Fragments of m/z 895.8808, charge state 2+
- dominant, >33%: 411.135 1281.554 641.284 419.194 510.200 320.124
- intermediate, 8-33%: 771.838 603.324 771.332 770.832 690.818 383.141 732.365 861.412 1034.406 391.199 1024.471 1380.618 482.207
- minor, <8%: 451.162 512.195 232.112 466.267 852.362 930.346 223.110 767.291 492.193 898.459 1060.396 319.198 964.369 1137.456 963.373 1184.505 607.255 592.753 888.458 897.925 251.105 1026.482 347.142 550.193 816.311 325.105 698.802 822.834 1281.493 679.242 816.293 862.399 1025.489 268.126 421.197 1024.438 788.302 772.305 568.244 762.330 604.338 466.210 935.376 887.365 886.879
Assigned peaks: y3 319.20 | y4 466.27 | y5 603.32 | y6 732.37 | y7 861.41 | y8 1024.47 | y9 1184.51 | y9 2+ 592.75 | y10 1281.55 | y10 2+ 641.28 | y11 1380.62 | y11 2+ 690.82 | y12 2+ 770.83 | y13 2+ 852.36 | b2 251.11 | b3 411.14 | b4 510.20 | b5 607.26 | b6 767.29 | b7 930.35 | b12 2+ 772.31 | b13 2+ 822.83 | y12-NH3 2+ 762.33 | b4-H2O 492.19 | a2 223.11 | a3 383.14 | a4 482.21 | parent-H2O 2+ 886.88 | parent-NH3 2+ 887.37 | internal-PC(cam)YE 550.19 | internal-PC(cam)YEE 679.24 | y12 2+ isotope 771.33 | y12 2+ 2nd isotope 771.84
Sequences that fit:
1. SYC(cam)VPC(cam)YEEHFATK | high
Molecular formula: C79H111N19O25S2 | Calculated monoisotopic mass: 1789.7440 Da | Precursor mass error: +1.7 ppm | Backbone bonds with an ion: 13 of 13 | Residues the ladder does not order: none

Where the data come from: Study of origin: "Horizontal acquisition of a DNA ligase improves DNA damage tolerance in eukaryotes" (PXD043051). Sample species: Adineta vaga. Experimental condition: material: whole animal soluble protein extract. Protein digestion was performed with trypsin. For these measurements the instrument was timsTOF Pro.